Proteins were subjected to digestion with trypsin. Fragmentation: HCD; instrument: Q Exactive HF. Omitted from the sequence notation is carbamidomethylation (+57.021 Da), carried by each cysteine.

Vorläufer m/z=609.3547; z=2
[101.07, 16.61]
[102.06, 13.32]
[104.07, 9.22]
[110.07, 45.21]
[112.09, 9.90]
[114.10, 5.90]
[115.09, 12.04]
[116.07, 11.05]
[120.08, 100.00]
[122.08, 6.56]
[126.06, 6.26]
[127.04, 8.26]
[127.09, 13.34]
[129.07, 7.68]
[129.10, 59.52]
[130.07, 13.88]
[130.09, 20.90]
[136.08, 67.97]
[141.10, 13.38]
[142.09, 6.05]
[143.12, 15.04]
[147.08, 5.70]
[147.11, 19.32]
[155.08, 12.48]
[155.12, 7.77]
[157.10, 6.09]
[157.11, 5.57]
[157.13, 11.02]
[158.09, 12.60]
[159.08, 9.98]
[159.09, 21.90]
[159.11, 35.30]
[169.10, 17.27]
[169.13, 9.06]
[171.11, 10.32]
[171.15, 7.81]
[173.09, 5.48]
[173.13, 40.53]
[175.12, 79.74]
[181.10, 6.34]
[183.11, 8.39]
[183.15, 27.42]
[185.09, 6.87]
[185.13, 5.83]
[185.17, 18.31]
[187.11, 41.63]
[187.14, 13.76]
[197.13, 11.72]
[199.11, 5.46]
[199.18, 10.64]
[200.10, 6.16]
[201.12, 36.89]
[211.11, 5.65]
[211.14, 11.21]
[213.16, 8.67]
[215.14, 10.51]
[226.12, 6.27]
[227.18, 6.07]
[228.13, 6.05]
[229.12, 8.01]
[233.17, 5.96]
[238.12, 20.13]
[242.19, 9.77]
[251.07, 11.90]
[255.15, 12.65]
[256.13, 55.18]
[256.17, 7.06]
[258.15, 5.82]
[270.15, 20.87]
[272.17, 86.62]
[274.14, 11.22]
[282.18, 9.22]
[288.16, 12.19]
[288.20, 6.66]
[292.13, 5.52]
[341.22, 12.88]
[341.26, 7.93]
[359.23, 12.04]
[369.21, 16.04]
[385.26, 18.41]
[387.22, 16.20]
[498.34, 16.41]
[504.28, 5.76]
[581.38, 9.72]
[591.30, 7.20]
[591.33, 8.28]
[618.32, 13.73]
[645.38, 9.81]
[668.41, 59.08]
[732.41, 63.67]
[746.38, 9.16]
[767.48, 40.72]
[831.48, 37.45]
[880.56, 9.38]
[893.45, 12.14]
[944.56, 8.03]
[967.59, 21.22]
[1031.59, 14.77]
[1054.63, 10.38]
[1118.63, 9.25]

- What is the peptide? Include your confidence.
  VSSLVSM[+15.9949]ILPR
ID confidence: 0.99
Competing matches: n/a

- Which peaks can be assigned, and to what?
  112.09 (imm. R-NH3); 157.11 (y1-H2O); 158.09 (y1-NH3); 159.11 (a2); 169.10 (b2-H2O); 175.12 (y1); 187.11 (b2); 255.15 (y2-NH3); 256.13 (b3-H2O); 270.15 (internal SSL-H2O); 272.17 (y2); 274.14 (b3); 288.16 (internal SSL); 359.23 (a4); 369.21 (b4-H2O); 385.26 (y3); 387.22 (b4); 498.34 (y4); 581.38 (y5-CH4SO); 645.38 (y5); 668.41 (y6-CH4SO); 732.41 (y6); 767.48 (y7-CH4SO); 831.48 (y7); 880.56 (y8-CH4SO); 944.56 (y8); 967.59 (y9-CH4SO); 1031.59 (y9); 1054.63 (y10-CH4SO); 1118.63 (y10)